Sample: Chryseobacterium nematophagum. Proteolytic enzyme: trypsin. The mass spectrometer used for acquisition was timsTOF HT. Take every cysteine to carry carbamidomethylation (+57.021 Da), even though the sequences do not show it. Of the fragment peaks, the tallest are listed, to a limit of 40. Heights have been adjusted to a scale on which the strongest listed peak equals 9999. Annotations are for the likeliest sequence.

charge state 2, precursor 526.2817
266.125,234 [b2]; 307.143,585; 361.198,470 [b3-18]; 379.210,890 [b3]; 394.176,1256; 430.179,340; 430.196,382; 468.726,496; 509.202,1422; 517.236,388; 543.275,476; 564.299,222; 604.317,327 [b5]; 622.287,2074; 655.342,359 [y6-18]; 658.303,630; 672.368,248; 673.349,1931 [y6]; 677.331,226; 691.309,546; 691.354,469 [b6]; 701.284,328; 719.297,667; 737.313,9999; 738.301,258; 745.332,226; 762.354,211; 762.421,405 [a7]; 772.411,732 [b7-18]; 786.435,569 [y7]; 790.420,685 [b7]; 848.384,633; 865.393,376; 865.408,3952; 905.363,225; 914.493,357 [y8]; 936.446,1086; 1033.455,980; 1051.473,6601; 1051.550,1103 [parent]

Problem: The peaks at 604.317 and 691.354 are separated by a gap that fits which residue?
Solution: The peaks are 87.037 apart, matching serine (S) with residue mass 87.032.

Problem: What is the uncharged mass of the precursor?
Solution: 1050.549 Da, calculated as (m/z − 1.00728) × 2.

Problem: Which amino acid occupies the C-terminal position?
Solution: D, that is, aspartate.

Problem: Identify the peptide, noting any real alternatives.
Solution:
1. HQIPQSVKD	99%

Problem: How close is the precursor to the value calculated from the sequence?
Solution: Compared with the calculated m/z (526.2802), the error amounts to +2.9 ppm.

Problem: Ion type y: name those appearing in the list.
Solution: y6, y7 and y8.

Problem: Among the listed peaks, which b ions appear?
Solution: b2, b3, b5, b6 and b7.